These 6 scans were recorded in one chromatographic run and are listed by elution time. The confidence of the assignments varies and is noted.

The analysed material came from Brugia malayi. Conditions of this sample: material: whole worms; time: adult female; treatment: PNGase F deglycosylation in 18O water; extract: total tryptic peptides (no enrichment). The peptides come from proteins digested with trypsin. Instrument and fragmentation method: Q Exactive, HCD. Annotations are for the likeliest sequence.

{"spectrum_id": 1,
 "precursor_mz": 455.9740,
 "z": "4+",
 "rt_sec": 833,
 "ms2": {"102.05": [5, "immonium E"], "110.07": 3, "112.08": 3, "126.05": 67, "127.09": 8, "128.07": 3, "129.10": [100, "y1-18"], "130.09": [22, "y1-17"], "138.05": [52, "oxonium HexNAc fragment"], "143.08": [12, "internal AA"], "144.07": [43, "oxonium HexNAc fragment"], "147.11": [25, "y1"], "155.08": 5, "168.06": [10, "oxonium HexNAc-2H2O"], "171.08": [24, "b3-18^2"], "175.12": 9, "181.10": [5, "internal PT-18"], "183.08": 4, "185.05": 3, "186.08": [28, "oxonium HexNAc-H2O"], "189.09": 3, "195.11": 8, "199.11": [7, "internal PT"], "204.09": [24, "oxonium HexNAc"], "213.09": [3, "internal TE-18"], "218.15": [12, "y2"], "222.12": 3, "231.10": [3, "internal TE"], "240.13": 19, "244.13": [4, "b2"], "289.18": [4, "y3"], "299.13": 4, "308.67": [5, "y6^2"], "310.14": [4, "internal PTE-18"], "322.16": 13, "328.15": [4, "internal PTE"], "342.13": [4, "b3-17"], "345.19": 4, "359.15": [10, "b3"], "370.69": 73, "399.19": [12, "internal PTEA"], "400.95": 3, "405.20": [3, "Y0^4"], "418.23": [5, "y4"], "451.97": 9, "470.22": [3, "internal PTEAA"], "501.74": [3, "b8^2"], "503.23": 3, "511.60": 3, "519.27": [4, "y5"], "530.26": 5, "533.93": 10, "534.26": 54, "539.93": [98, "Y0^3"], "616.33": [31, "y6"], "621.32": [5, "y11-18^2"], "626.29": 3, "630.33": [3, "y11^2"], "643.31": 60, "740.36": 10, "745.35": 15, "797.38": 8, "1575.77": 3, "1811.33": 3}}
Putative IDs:
1. KDDEKEEKPT[Glycan:O-HexNAc1]EAAK: 90%
Mods: O-linked sugar of composition HexNAc1 on T10
Chemical formula: C75H125N19O33
Cleavages seen: 8 of 13
Protein's organism: Brugia malayi
Precursor neutral mass: 1819.867 Da

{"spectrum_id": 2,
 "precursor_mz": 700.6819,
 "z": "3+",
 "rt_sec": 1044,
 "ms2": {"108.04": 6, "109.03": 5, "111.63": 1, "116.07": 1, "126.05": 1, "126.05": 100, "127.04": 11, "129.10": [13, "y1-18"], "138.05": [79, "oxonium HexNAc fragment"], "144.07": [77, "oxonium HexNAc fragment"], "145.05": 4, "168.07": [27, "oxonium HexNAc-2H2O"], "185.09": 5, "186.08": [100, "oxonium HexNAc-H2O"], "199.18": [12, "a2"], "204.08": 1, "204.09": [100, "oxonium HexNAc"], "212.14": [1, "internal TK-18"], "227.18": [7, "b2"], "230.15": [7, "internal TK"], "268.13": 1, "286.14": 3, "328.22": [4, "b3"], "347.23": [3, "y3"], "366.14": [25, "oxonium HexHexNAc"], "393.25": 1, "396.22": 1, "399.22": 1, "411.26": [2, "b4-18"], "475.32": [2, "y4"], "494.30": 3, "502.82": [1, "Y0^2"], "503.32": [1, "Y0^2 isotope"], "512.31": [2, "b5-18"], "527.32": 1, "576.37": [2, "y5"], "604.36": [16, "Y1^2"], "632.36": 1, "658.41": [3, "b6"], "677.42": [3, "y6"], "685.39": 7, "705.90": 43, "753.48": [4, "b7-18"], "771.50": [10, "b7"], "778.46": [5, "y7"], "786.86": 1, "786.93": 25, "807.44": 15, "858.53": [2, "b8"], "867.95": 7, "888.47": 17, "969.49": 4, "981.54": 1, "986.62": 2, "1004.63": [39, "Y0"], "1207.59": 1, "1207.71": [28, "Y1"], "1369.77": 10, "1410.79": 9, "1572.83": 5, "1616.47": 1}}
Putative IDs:
1. IITTTKLSK + O-linked sugar of composition HexNAc3Hex3 (+1095.397 Da) (site open): 90%
Precursor neutral mass: 2099.024 Da

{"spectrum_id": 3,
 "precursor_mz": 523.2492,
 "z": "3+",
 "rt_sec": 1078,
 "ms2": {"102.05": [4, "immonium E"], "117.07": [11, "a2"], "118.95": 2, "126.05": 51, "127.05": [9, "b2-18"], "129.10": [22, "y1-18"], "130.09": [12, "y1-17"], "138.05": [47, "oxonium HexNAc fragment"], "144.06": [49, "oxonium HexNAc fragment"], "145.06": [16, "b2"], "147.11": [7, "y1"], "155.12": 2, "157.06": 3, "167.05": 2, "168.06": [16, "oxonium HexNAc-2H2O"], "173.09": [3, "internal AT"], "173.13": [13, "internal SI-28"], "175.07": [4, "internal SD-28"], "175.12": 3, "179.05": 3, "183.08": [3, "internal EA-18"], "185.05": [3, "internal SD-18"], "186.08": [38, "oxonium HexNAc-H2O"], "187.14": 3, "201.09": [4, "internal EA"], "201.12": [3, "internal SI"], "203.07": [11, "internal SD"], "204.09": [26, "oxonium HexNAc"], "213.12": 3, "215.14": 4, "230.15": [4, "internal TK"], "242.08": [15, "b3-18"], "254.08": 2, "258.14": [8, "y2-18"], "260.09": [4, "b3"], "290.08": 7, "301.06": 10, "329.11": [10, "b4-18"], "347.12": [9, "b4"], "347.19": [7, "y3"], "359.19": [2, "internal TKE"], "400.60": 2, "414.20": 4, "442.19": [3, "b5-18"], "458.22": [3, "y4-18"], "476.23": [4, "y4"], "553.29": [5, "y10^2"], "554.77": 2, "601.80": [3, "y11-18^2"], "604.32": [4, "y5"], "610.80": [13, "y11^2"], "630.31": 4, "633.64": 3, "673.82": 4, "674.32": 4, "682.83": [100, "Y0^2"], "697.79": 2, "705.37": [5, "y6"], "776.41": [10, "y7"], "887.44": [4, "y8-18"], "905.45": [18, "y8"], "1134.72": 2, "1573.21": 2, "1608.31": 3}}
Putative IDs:
1. GSDSIEATKEAEK and O-linked sugar of composition HexNAc1 (+203.079 Da), position not fixed by the fragments: 90%
Precursor neutral mass: 1566.726 Da

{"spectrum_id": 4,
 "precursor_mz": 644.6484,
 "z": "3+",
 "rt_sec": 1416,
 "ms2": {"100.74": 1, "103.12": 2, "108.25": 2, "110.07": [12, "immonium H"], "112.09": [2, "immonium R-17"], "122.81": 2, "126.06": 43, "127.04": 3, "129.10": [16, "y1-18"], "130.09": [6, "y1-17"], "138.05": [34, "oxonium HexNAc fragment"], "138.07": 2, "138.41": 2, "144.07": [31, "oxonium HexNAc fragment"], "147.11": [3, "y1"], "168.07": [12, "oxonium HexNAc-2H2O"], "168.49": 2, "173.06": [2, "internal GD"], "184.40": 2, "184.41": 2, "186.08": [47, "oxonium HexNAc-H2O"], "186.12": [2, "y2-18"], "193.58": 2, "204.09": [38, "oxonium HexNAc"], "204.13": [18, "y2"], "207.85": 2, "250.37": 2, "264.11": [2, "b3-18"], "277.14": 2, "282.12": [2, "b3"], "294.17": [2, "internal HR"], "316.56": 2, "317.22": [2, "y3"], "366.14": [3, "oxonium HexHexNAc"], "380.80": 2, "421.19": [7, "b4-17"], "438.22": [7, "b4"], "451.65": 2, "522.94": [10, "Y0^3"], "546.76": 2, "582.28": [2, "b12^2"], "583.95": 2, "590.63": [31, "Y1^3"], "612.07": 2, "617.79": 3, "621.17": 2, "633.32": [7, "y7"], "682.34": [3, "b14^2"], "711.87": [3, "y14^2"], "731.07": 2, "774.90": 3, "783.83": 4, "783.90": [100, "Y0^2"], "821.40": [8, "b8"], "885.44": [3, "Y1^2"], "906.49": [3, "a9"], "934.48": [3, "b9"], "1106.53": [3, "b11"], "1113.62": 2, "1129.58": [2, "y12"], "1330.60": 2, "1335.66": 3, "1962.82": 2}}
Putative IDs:
1. SGHRPTQGIGDGSIGK plus O-linked sugar of composition HexNAc1Hex1 (+365.132 Da), site not determined: 90%
Precursor neutral mass: 1930.923 Da

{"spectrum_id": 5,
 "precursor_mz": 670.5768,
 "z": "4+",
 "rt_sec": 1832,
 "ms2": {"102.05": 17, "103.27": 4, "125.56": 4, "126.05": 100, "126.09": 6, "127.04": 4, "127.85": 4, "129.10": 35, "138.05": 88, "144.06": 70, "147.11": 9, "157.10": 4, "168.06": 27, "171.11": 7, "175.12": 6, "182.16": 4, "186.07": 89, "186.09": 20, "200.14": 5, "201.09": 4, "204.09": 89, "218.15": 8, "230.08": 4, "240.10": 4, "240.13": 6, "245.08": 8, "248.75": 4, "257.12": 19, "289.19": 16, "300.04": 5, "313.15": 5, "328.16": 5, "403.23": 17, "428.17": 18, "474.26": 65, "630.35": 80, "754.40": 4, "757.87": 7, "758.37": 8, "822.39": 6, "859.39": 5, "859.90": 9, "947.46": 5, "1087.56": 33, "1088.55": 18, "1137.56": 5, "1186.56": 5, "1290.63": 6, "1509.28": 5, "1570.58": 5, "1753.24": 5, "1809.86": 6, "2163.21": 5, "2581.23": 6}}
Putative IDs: no confident match
Precursor neutral mass: 2678.278 Da

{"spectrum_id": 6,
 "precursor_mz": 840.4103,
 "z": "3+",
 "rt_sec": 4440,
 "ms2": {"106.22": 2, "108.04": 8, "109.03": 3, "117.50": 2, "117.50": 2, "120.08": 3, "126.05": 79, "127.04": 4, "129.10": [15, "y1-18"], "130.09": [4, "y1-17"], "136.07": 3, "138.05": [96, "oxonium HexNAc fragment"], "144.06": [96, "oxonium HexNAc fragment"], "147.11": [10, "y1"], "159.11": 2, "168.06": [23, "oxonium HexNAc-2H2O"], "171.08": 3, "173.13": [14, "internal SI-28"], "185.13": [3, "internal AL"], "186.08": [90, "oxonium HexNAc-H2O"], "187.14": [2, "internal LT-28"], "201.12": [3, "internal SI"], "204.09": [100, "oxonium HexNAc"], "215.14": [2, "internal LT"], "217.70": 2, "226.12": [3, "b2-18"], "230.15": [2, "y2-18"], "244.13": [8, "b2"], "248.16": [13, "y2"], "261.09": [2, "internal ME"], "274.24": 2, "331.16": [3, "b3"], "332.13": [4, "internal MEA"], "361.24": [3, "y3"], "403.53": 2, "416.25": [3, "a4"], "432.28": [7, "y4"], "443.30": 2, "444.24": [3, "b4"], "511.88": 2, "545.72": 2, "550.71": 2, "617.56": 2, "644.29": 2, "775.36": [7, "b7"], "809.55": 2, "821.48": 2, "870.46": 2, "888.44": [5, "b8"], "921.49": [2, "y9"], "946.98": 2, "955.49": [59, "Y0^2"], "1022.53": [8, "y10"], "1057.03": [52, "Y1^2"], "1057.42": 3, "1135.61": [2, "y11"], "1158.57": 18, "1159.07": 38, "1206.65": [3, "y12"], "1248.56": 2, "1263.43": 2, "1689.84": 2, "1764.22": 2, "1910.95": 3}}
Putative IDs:
1. KDSIMEALTSDSSIALTK plus O-linked sugar of composition HexNAc3 (+609.238 Da), site not determined: 90%
Precursor neutral mass: 2518.209 Da